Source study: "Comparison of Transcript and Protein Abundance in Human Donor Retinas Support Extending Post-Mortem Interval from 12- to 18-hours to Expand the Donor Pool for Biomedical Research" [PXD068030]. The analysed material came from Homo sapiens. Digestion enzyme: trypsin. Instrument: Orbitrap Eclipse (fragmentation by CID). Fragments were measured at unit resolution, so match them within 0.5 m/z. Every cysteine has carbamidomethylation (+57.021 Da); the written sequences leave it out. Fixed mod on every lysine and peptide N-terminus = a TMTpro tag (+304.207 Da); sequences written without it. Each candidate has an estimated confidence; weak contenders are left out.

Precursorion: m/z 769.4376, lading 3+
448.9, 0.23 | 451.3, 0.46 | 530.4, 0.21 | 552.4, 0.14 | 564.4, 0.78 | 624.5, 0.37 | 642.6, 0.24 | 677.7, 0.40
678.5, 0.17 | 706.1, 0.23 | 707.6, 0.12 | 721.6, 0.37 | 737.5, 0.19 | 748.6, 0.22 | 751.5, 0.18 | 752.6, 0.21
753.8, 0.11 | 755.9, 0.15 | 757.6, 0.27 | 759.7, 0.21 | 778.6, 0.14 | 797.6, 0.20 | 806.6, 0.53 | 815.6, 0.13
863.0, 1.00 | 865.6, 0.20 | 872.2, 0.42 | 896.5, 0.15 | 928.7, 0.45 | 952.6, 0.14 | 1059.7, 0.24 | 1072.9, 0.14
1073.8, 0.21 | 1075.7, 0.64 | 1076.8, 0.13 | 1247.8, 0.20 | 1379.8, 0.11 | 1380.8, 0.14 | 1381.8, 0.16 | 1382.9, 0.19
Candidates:
1. LLVEHYPEGVNAQTK (99%)
Mods: only the fixed ones
Chemical formula: C92[13C]14H170N22[15N]4O30
Matched intensity: 33%
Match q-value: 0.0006
Protein: Espin (ESPN, B1AK53)
Residues: 156-170
Neutral mass: 2305.291 Da
Fragment annotation: {"451.3": "y(1) +K", "552.4": "y(2) +T", "751.5": "y(4) +AQ", "865.6": "y(5) +N", "1247.8": "y(9)", "624.5": "y(9)²⁺", "706.1": "y(10)²⁺ +Y", "896.5": "b(5)", "448.9": "b(5)²⁺", "1059.7": "b(6) +Y", "530.4": "b(6)²⁺", "721.6": "b(10)²⁺", "778.6": "b(11)²⁺ +N", "928.7": "b(14)²⁺ +AQT"}